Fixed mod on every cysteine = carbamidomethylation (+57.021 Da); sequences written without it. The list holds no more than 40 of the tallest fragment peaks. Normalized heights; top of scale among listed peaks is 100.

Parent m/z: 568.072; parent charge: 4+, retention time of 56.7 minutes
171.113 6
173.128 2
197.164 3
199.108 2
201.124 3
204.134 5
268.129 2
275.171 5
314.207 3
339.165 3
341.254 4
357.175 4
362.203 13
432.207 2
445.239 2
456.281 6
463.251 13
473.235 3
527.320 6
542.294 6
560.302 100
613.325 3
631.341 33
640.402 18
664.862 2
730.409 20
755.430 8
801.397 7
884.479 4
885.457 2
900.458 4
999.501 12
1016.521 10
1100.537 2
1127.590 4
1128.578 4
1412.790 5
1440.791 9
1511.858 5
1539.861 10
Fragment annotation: y2 at 204.13, y3 at 275.17, y4 at 362.20, y5 at 463.25, y6 at 560.30, y7 at 631.34, y8 at 730.41, b3 at 341.25, b4 at 456.28, b5 at 527.32, b6 at 640.40, b7 at 755.43, b8 at 884.48, b9 at 999.50, b10 at 1127.59, b13 at 1440.79, b14 at 1539.86, y5-H2O at 445.24, y6-H2O at 542.29, y7-H2O at 613.33, a13 at 1412.79, a14 at 1511.86, internal VA at 171.11, internal SL-CO at 173.13, internal PT at 199.11, internal SL at 201.12, internal SLL at 314.21, internal APTS at 357.18
Candidates, best first:
#1 KVLDAIDEDKSLLVVAPTSAGK, 0.99
Modifications: none
Formula: C100H173N25O34
Bond coverage: 16 of 21
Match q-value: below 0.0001
Protein match: DEAD/DEAH box helicase (SMACR_01134, A0A8S8ZM46)
Location: 739-760
Precursor neutral mass: 2268.259 Da
Order taken from the database: K1-L3, S11-L13, G21-K22

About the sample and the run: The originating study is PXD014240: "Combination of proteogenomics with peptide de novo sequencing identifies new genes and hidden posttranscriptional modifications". The biological material was derived from Sordaria macrospora. Sample conditions: strain: R19027 (wild type); genotype: wild type; genome: PRJNA391581; material: mycelium; time: 7 days; medium: BMM liquid medium; method: trypsin digestion, pH 8. Proteins were cut into peptides with trypsin.